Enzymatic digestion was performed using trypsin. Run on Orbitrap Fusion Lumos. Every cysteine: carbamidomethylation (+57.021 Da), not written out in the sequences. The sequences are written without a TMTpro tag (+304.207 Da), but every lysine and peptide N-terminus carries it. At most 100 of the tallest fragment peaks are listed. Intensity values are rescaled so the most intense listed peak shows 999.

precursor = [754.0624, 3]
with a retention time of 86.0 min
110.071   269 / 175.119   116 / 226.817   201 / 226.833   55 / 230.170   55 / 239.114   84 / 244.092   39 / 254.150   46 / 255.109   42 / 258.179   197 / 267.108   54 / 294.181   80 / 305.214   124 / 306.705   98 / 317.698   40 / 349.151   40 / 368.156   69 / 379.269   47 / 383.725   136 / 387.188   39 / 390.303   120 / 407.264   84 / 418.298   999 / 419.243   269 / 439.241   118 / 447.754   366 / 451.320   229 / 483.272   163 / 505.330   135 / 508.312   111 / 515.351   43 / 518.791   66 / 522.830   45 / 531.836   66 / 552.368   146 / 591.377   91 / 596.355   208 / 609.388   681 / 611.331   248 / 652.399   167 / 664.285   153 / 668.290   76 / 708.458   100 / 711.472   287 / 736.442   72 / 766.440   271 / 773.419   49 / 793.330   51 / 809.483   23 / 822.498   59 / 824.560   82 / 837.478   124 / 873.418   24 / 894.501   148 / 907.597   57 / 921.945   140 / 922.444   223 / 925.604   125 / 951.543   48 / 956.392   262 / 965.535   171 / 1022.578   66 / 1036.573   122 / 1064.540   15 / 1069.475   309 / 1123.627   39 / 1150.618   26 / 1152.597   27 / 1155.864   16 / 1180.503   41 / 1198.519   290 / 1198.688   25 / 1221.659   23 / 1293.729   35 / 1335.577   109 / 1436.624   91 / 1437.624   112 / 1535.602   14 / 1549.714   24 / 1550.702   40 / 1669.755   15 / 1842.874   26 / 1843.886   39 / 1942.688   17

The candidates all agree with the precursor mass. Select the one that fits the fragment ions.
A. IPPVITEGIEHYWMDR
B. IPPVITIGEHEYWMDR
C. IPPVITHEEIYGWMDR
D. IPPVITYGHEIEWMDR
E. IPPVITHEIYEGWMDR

IPPVITHEIYEGWMDR, listed as E. Matched fragment ions of the b and y series: 13 for A, 13 for B, 18 for C, 13 for D and 20 for E.

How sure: high
Matched peaks: imm. H at 110.071, y1 at 175.119, internal-PPV at 294.181, cleaved tag at 305.214, internal-THE at 368.156, a1 at 390.303, internal-PPVI at 407.264, b1 at 418.298, internal-PPVIT at 508.312, b2 at 515.351, b7-H2O 2+ at 522.830, b7 2+ at 531.836, b8 2+ at 596.355, y5 at 664.285, y10 2+ at 668.290, b4 at 711.472, y6 at 793.330, b5 at 824.560, y14 2+ at 873.418, b6-H2O at 907.597, y15 2+ at 921.945, y15 2+ iso1 at 922.444, b6 at 925.604, y7 at 956.392, y8 at 1069.475, y9-H2O at 1180.503, y9 at 1198.519, y10 at 1335.577, y11 at 1436.624, y11 iso1 at 1437.624, y12 at 1549.714, y15 at 1842.874, y15 iso1 at 1843.886
Looks chimeric with: ISFNAGAANASIDALGLTAENVGTK, 4+, precursor 754.17. Ions: y1 at 451.320, b2 at 505.330, y2 at 552.368, y3 at 609.388, b3 at 652.399, y4 at 708.458, b4 at 766.440, y5 at 822.498, b5 at 837.478, b6 at 894.501, y6 at 951.543, b7 at 965.535, y7 at 1022.578, b8 at 1036.573, y8 at 1123.627, b9 at 1150.618, b10 at 1221.659, y10 at 1293.729